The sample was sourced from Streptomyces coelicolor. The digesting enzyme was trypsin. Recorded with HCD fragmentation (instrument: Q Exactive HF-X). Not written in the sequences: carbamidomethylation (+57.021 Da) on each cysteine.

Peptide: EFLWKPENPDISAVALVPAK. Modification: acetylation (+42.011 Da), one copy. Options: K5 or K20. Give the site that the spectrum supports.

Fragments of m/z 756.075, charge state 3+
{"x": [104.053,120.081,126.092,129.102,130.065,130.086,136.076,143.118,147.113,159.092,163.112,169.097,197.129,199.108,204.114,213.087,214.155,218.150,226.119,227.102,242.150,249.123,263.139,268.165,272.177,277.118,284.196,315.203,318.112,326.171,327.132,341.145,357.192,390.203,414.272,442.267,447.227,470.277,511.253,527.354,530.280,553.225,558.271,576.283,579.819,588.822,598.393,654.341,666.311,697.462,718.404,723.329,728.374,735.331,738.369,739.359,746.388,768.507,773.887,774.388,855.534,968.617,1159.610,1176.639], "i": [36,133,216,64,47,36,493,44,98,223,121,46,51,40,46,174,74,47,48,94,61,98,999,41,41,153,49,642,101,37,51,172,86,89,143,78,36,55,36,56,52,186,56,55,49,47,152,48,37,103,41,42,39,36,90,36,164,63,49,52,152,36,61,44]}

K5 bears the modification, and the peptide is EFLWK[+42.0106]PENPDISAVALVPAK. When tested against y3 at 315.203, b5 at 746.388 and y9 at 855.534, the placement at K5 holds and the placement at K20 does not.

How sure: very high, 99%
Fragment matches:
120.081,Imm-F
126.092,Imm-K(ac)-NH3
129.102,y1-H2O
130.086,y1-NH3
143.118,Imm-K(ac)
147.113,y1
159.092,Imm-W
218.150,y2
242.150,internal AVA
249.123,a2
268.165,internal VPA
277.118,b2
284.196,internal VAL
315.203,y3
326.171,internal PDI
327.132,internal NPD
341.145,internal PEN
390.203,b3
414.272,y4
470.277,internal LWK[+42.0106]
511.253,internal K[+42.0106]PEN
527.354,y5
553.225,internal PENPD
558.271,b4-H2O
576.283,b4
598.393,y6
666.311,internal PENPDI
697.462,y7
728.374,b5-H2O
746.388,b5
855.534,y9
968.617,y10